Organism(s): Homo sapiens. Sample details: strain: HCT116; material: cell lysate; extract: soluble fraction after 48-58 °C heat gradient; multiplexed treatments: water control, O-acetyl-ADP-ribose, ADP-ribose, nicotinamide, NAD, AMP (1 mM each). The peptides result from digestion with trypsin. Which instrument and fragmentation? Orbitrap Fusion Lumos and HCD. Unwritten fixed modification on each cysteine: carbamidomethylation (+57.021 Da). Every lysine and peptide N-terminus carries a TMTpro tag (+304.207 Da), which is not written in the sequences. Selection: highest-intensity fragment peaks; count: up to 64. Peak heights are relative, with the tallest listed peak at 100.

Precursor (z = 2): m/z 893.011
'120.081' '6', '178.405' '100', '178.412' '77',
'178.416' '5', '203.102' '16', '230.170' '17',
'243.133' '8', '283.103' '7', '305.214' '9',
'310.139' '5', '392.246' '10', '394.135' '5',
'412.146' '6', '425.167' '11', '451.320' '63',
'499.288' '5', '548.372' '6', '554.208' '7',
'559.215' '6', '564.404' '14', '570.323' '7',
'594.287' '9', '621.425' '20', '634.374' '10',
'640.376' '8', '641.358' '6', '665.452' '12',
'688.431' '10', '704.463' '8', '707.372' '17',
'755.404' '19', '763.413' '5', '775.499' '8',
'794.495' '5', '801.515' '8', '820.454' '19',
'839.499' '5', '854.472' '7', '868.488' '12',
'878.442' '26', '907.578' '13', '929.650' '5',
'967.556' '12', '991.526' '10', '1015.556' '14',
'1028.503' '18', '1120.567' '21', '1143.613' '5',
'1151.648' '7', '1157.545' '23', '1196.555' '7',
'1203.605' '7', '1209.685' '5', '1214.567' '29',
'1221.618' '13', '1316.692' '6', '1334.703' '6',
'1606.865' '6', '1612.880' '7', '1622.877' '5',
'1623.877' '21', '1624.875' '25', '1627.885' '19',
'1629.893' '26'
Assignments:
whole tag	305.214
b1	392.246
y1	451.320
y2	564.404
b3	634.374
y3	665.452
b4	763.413
y4	794.495
b5	878.442
y5	907.578
b6	991.526
b7	1120.567
y7	1151.648
b8-H2O	1203.605
b8	1221.618
b9-H2O	1316.692
b9	1334.703
Matches:
* SLEEDLETLK: 99%
Mods: only the fixed ones
Theoretical neutral mass: 1784.0064 Da
Matched intensity: 26%
Bond coverage: 8 of 9
From protein: Nestin (NES, P48681)
Residues: 578-587
Taxon: Homo sapiens
Neutral mass: 1784.007 Da
Order not shown by the fragments: L2-E3